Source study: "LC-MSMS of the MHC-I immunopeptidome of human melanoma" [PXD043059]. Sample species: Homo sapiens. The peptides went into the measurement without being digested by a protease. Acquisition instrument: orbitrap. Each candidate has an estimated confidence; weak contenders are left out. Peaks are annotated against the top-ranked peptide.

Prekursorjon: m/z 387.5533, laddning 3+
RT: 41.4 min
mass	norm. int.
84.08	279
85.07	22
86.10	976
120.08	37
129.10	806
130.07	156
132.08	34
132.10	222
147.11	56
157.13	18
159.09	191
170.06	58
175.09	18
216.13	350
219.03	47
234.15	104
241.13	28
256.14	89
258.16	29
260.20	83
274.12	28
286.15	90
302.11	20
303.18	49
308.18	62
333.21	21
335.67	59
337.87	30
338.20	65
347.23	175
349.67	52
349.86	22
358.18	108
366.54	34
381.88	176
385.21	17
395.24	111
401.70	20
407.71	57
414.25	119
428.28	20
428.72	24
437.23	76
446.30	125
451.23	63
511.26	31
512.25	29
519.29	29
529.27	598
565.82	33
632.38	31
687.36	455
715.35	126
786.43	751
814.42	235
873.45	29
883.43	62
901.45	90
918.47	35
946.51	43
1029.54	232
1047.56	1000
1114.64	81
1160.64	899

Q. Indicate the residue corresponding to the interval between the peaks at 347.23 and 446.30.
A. Delta = 99.07; match: valine (V) (residue mass 99.07).

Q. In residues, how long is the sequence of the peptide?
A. It contains 9 residues.

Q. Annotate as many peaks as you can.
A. 132.10: y(1); 260.20: y(2); 347.23: y(3); 446.30: y(4); 632.38: y(5); 286.15: b(2); 414.25: b(3); 529.27: b(4); 715.35: b(5); 358.18: b(5)++; 814.42: b(6); 407.71: b(6)++; 901.45: b(7); 451.23: b(7)++; 1029.54: b(8); 308.18: y(5)-NH3++; 511.26: b(4)-H2O; 512.25: b(4)-NH3; 256.14: b(4)-H2O++; 349.67: b(5)-NH3++; 258.16: a(2); 687.36: a(5); 786.43: a(6); 381.88: precursor-NH3+++; 1160.64: precursor; 216.13: int. SK; 274.12: int. DW-CO; 302.11: int. DW; 86.10: imm(L/I); 159.09: imm(W)

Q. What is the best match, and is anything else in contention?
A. REKDWVSKI [very strong]

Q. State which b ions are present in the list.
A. b2, b3, b4, b5, b6, b7 and b8.

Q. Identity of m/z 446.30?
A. The ion y(4) accounts for m/z 446.30: the last 4 residues (VSKI), charge 1+.